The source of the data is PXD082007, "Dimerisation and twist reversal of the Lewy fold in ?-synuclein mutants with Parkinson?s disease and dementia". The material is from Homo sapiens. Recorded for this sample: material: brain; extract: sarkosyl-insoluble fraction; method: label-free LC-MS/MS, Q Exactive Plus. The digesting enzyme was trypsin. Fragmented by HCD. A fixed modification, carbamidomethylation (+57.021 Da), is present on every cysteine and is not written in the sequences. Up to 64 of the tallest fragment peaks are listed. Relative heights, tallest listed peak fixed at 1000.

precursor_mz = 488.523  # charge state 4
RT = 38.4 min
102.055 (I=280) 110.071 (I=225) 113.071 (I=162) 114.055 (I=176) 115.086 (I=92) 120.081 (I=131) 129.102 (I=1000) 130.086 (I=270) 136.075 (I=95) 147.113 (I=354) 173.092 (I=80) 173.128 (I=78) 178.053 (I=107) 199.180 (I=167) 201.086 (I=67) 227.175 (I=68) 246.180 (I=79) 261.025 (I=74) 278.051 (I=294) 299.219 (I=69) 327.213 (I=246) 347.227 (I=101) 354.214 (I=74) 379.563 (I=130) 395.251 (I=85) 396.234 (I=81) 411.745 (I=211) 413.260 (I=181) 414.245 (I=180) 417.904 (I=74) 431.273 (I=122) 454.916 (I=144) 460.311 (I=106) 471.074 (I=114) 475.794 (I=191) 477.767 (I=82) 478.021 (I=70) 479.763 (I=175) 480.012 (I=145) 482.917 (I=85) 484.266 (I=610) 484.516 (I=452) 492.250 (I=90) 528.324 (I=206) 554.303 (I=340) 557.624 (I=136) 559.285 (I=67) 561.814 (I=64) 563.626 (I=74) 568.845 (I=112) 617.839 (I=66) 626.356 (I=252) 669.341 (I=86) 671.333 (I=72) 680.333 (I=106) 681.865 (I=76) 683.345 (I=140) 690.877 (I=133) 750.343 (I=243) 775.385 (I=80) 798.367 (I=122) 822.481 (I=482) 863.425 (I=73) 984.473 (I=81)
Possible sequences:
1. RAVSR(cit)EDSVKPGAHLTVK | 0.90
Molecular formula: C83H143N27O27 | Calculated monoisotopic mass: 1950.0647 Da | Matched intensity: 63% | Bond coverage: 11 of 17 | Measured neutral mass: 1950.063 Da
Annotation:
147.113: y1
246.180: y2
347.227: y3
460.311: y4
822.481: y8
411.745: y8 2+
475.794: y9 2+
568.845: y11 2+
379.563: y11 3+
626.356: y12 2+
417.904: y12 3+
690.877: y13 2+
327.213: b3
414.245: b4
129.102: y1-H2O
130.086: y1-NH3
354.214: y7-H2O 2+
617.839: y12-NH3 2+
681.865: y13-H2O 2+
396.234: b4-H2O
554.303: b5-NH3
683.345: b6-NH3
798.367: b7-NH3
984.473: b9-NH3
492.250: b9-H2O 2+
669.341: b13-NH3 2+
299.219: a3
484.266: p-NH3 4+
102.055: imm E
110.071: imm H
484.516: p-NH3 4+ 13C